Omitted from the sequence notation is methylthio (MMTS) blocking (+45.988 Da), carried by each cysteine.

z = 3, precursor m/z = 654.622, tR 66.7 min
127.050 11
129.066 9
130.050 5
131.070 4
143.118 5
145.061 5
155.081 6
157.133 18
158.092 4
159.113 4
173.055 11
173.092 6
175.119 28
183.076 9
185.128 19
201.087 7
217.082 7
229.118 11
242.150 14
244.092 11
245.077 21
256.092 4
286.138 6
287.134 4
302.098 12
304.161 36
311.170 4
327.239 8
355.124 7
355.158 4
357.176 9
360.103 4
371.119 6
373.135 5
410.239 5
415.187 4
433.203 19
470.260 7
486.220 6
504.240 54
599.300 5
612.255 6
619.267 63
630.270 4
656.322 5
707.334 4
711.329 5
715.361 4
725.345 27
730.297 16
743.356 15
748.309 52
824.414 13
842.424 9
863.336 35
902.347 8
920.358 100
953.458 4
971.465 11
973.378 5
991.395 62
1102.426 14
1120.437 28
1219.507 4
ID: LAGLDEGSVEAGDEDAEER
Certainty: 0.99
Modified residues: none | Monoisotopic mass: 1960.8498 Da | Intensity explained: 90% | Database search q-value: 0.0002 | Residues the ladder does not order: L1-A2, L4-D5
Peak assignments:
127.050 11 internal GS-H2O
129.066 9 internal AG
130.050 5 ?
131.070 4 ?
143.118 5 ?
145.061 5 internal GS
155.081 6 ?
157.133 18 a2+
158.092 4 y1-NH3+
159.113 4 ?
173.055 11 internal GD
173.092 6 internal EA-CO
175.119 28 y1+
183.076 9 internal EA-H2O
185.128 19 b2+
201.087 7 internal EA
217.082 7 internal DE-CO
229.118 11 internal LD
242.150 14 b3+
244.092 11 internal AGD
245.077 21 internal DE
256.092 4 ?
286.138 6 internal GLD
287.134 4 y2-NH3+
302.098 12 internal DEG
304.161 36 y2+
311.170 4 ?
327.239 8 ?
355.124 7 ?
355.158 4 ?
357.176 9 internal AGLD
360.103 4 internal DED
371.119 6 ?
373.135 5 internal EAGD
410.239 5 ?
415.187 4 ?
433.203 19 y3+
470.260 7 b5+
486.220 6 ?
504.240 54 y4+
599.300 5 b6+
612.255 6 ?
619.267 63 y5+
630.270 4 ?
656.322 5 b7+
707.334 4 ?
711.329 5 ?
715.361 4 a8+
725.345 27 b8-H2O+
730.297 16 y6-H2O+
743.356 15 b8+
748.309 52 y6+
824.414 13 b9-H2O+
842.424 9 b9+
863.336 35 y7+
902.347 8 y8-H2O+
920.358 100 y8+
953.458 4 b10-H2O+
971.465 11 b10+
973.378 5 y9-H2O+
991.395 62 y9+
1102.426 14 y10-H2O+
1120.437 28 y10+
1219.507 4 y11+

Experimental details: Origin (species): Marchantia polymorpha. Proteolysis was carried out with trypsin. Spectra were acquired by HCD fragmentation; the instrument was Orbitrap Exploris 480.